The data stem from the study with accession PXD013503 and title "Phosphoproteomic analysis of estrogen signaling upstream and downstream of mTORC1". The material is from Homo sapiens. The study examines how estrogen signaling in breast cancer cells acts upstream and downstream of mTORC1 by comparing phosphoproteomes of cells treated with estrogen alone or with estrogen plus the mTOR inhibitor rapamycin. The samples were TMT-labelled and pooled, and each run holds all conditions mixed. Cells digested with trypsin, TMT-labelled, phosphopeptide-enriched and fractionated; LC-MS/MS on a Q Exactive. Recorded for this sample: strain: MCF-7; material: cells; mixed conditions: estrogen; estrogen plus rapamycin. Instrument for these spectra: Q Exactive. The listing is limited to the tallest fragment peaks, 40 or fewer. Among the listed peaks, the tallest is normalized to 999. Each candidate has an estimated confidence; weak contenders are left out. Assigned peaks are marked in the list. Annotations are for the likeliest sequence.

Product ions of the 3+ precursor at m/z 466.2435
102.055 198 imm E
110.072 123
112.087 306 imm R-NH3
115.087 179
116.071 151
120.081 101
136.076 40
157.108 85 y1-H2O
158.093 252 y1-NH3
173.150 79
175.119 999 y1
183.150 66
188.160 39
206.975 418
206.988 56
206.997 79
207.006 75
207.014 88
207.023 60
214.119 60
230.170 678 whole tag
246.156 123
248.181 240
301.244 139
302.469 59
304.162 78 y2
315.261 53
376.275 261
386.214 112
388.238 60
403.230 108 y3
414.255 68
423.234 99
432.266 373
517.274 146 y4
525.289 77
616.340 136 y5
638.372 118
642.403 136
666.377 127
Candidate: (+229.16)-RLS(+79.97)DVNVER, probability 99%
PTMs: a TMT 6/10/11-plex tag on the N-terminus and phosphorylation on S3
Elemental formula: C52[13C]4H99N17[15N]O21P
Calculated mass: 1395.7074 Da
Explained intensity: 45%
Bond coverage: 5 of 8
From protein: Probable helicase with zinc finger domain (HELZ, P42694)
Taxon: Homo sapiens
Neutral mass: 1395.709 Da